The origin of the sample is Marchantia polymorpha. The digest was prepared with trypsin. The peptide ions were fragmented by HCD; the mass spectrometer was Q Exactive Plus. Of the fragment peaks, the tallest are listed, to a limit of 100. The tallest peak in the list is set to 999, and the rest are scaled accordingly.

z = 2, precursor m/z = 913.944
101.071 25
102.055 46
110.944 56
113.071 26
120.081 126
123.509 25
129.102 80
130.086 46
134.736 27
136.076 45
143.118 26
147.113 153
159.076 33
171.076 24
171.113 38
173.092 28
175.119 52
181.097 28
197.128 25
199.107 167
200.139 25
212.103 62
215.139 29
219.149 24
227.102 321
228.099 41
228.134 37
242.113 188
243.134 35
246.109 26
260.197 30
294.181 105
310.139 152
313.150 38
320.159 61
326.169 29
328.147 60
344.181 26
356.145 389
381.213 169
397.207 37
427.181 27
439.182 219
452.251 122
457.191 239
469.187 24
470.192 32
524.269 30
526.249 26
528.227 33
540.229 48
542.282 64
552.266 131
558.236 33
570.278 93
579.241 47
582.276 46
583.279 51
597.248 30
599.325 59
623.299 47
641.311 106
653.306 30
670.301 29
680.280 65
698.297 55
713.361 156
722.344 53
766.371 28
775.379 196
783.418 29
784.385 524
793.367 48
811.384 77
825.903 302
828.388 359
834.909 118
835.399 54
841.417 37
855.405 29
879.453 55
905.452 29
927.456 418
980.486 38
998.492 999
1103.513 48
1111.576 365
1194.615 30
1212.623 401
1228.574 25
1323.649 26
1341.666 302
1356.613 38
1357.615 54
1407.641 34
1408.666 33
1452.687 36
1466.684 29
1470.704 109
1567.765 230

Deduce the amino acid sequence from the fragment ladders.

In neutral form, the 2+ precursor at m/z 913.944 has a mass of 1825.873 Da.

y series, reading in from the C-terminus, initial value water plus a proton (19.018):
y1 147.113: +128.095 = K
y2 294.181: +147.068 = F
y3 381.213: +87.032 = S
y4 452.251: +71.038 = A
y6 713.361: +261.110 = possibly F + N (order not shown)
y7 828.388: +115.027 = D
y8 927.456: +99.068 = V
y9 998.492: +71.036 = A
y10 1111.576: +113.084 = L/I
y11 1212.623: +101.047 = T
y12 1341.666: +129.043 = E
y13 1470.704: +129.038 = E
y14 1567.765: +97.061 = P
MH+ exceeds the last y ion by 259.12, corresponding to possibly C(+57.02) + V, or K + M, or M + Q (order not shown)

b ladder as read from the N-terminus, with a proton (1.007) as the base:
b2 159.076: +158.069 = possibly A + S, or G + T (order not shown)
b ion 1228.574: +1069.498 = residues left unassigned

Joining the ladders at b 159.076 and y 1567.765: 101.05 = T
Joining the ladders at b 1228.574 and y 713.361: 114.05 = N
Joining the ladders at b 1228.574 and y 452.251: 147.06 = F

Sequence with mass gaps: (158.069 Da)TPEETLAVDNFASFK. Mass does not tell L from I, so L stands for either.

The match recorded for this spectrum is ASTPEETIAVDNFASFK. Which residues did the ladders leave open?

Gap 158.069 -> AS (158.069)
Calculated mass 1825.873 Da; observed 1825.873 Da.

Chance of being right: 0.99
Ion assignments: 102.06 imm E, 120.08 imm F, 129.10 y1-H2O, 130.09 y1-NH3, 143.12 internal AV-CO, 147.11 y1, 159.08 b2, 171.11 internal AV, 181.10 internal TP-H2O, 197.13 internal TI-H2O, 199.11 internal TP, 215.14 internal TI, 227.10 internal PE, 242.11 b3-H2O, 294.18 y2, 310.14 internal TPE-H2O, 326.17 internal ETI-H2O, 328.15 internal TPE, 344.18 internal ETI, 356.15 internal PEE, 381.21 y3, 452.25 y4, 457.19 internal TPEE, 570.28 internal PEETI, 597.25 b6-H2O, 641.31 internal PEETIA, 698.30 b7-H2O, 713.36 y6, 775.38 y14-H2O 2+, 784.39 y14 2+, 811.38 b8-H2O, 825.90 y15-H2O 2+, 828.39 y7, 834.91 y15 2+, 927.46 y8, 980.49 y9-H2O, 998.49 y9, 1111.58 y10, 1194.62 y11-H2O, 1212.62 y11, 1228.57 b12, 1323.65 y12-H2O, 1341.67 y12, 1357.62 b13-H2O, 1452.69 y13-H2O, 1470.70 y13, 1567.77 y14